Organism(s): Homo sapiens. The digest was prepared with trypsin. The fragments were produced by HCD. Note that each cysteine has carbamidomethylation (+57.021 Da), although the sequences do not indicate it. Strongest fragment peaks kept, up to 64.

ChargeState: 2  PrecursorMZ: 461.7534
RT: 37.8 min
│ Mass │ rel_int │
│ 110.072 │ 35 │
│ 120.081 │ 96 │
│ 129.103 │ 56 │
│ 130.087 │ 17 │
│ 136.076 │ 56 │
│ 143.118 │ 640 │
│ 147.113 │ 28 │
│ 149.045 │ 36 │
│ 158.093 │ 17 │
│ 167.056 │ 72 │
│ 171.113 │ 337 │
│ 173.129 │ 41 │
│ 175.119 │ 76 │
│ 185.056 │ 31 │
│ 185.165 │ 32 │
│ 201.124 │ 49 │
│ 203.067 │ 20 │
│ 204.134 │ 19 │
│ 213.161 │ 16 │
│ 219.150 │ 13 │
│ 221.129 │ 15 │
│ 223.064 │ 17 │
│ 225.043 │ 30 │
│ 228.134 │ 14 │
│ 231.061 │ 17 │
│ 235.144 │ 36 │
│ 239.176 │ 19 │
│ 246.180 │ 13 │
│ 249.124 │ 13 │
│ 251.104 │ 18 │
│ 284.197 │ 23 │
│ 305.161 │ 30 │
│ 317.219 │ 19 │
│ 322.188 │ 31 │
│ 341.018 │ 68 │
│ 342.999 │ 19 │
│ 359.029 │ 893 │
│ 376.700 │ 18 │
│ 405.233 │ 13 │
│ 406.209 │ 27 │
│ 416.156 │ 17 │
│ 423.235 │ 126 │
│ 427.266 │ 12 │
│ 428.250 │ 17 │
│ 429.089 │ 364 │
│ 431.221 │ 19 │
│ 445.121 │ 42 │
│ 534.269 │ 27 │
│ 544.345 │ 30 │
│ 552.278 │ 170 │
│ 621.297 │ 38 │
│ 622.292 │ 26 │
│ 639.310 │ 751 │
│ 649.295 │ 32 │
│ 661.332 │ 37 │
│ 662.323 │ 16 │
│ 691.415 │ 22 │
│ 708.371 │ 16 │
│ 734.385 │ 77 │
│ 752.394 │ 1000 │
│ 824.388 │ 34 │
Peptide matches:
* AVLSETFR (99%)
Mods: none
Monoisotopic mass: 921.4920 Da
Share of listed intensity explained: 62%
Protein match: DNA replication ATP-dependent helicase/nuclease DNA2 (DNA2, P51530)
Observed mass: 921.492 Da
Order taken from the database: A1-V2
Assigned peaks:
175.119  y1 +R
322.188  y2 +F
423.235  y3 +T
552.278  y4 +E
639.310  y5 +S
752.394  y6 +L
376.700  y6++
171.113  b2 +AV
284.197  b3 +L
158.093  y1-NH3
305.161  y2-NH3
406.209  y3-NH3
534.269  y4-H2O
621.297  y5-H2O
734.385  y6-H2O
143.118  a2
173.129  int. LS-CO
185.165  int. VL-CO
201.124  int. LS
213.161  int. VL
221.129  int. TF-CO
249.124  int. TF
120.081  imm(F)